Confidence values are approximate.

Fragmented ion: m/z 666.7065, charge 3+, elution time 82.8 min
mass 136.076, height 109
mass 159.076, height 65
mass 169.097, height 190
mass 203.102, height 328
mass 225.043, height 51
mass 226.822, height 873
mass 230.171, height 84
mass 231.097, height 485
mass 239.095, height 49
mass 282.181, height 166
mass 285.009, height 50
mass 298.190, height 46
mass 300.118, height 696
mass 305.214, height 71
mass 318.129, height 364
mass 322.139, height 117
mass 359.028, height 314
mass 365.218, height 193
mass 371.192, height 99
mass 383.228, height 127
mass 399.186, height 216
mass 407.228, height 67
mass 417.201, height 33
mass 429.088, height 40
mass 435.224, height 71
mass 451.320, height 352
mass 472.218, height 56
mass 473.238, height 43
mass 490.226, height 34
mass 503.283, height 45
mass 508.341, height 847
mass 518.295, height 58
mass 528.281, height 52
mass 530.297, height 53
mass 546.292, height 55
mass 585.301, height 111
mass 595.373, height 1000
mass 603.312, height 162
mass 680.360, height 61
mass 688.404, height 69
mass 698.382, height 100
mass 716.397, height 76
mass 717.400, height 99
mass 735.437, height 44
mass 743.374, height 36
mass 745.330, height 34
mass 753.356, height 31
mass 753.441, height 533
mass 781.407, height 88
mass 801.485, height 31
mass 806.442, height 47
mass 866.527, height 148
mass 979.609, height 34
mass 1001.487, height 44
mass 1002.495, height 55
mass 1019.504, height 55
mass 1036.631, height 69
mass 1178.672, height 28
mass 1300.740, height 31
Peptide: TESVPAITYGLLSASGK[TMTpro] (confident)
Molecular formula: C83[13C]7H149N19[15N]2O29 | Calculated monoisotopic mass: 1997.1006 Da | Matched intensity: 70% | Cleavages seen: 11 of 16 | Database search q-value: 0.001 | Protein: Uncharacterized protein (Bd2587, Q6MK27) | Organism: Bdellovibrio bacteriovorus | Neutral mass: 1997.098 Da | Order not shown by the fragments: T1-E2, P5-I7, T8-Y9, S13-A14
What each peak is:
- y1 +K[TMTpro], 451.32
- y2 +G, 508.34
- y3 +S, 595.37
- y3++, 298.19
- y5 +SA, 753.44
- y6 +L, 866.53
- y7 +L, 979.61
- y8 +G, 1036.63
- y10 +TY, 1300.74
- b2 +TE, 231.10
- b3 +S, 318.13
- b4 +V, 417.20
- b10, 1019.50
- y5-H2O, 735.44
- b3-H2O, 300.12
- b4-H2O, 399.19
- b7-H2O, 680.36
- b8-H2O, 781.41
- b10-H2O, 1001.49
- a2, 203.10
- internal SA, 159.08
- internal PA, 169.10
- internal PAI, 282.18
- internal TYG, 322.14
- internal PAIT, 383.23
- internal ITYG, 435.22
- internal PAITY, 546.29
- internal PAITYG, 603.31
- Imm-Y, 136.08
- intact tag, 305.21
- b10-H2O iso1, 1002.50

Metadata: For digestion, trypsin was used. Acquired on Orbitrap Fusion Lumos.